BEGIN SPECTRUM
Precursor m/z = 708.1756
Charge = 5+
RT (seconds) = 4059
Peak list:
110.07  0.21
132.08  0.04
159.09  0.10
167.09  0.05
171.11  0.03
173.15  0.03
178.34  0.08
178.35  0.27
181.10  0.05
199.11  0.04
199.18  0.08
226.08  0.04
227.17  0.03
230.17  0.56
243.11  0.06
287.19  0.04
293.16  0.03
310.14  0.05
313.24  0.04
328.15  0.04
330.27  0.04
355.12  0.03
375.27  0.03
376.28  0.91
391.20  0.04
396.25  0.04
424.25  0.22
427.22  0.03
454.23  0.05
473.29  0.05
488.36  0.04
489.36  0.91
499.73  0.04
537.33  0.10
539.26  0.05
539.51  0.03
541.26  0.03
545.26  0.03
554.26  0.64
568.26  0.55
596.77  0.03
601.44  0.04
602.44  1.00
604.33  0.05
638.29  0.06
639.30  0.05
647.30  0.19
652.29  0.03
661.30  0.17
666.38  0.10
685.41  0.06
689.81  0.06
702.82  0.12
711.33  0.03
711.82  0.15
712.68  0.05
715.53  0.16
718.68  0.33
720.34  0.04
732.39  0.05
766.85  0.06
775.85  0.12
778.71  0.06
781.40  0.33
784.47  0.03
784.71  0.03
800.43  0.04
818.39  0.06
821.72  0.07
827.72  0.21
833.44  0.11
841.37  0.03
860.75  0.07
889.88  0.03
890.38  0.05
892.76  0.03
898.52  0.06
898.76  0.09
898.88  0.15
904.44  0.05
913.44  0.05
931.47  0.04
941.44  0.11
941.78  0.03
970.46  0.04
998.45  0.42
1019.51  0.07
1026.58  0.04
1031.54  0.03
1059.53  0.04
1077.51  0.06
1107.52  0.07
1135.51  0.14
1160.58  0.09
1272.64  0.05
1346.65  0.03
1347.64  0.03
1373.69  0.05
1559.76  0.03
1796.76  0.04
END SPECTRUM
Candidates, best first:
1. (+229.16)-GHIEDC(+57.02)GHWTQMDK(+229.16)PTEVNQILIK(+229.16): 0.99
Modifications: a TMT 6/10/11-plex tag on the N-terminus, carbamidomethylation on C6, a TMT 6/10/11-plex tag on K14 and a TMT 6/10/11-plex tag on K24
Intensity explained: 74%
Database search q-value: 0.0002
Organism: Homo sapiens
Order not shown by the fragments: P15-T16
Peaks accounted for: 376.28 y1, 489.36 y2, 602.44 y3, 715.53 y4, 287.19 b1, 424.25 b2, 537.33 b3, 666.38 b4, 781.40 b5, 391.20 b5 2+, 941.44 b6, 998.45 b7, 499.73 b7 2+, 1135.51 b8, 568.26 b8 2+, 661.30 b9 2+, 711.82 b10 2+, 775.85 b11 2+, 841.37 b12 2+, 1796.76 b13, 898.88 b13 2+, 1077.51 b14 2+, 718.68 b14 3+, 784.71 b16 3+, 827.72 b17 3+, 860.75 b18 3+, 1347.64 b19 2+, 898.76 b19 3+, 652.29 b9-H2O 2+, 702.82 b10-H2O 2+, 766.85 b11-H2O 2+, 889.88 b13-H2O 2+, 890.38 b13-NH3 2+, 396.25 a2, 913.44 a6, 970.46 a7, 1107.52 a8, 171.11 int(PT-CO), 181.10 int(PT-H2O), 199.11 int(PT), 199.18 int(IL-CO), 227.17 int(IL), 243.11 int(NQ), 310.14 int(PTE-H2O), 328.15 int(PTE), 355.12 int(C(+57.02)GH), 427.22 int(PTEV), 473.29 int(DK(+229.16)), 541.26 int(PTEVN), 604.33 int(MDK(+229.16)), 685.41 int(K(+229.16)PTE), 732.39 int(QMDK(+229.16)), 110.07 imm H, 159.09 imm W, 230.17 whole tag

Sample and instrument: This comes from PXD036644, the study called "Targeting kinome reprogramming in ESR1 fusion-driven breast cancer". Organisms in this study: Homo sapiens and Mus musculus. Recorded for this sample: material: patient-derived xenograft tumor; clinical group: ER-positive breast cancer; fraction: 05. The sample was digested using trypsin. Instrument: LTQ Orbitrap, HCD.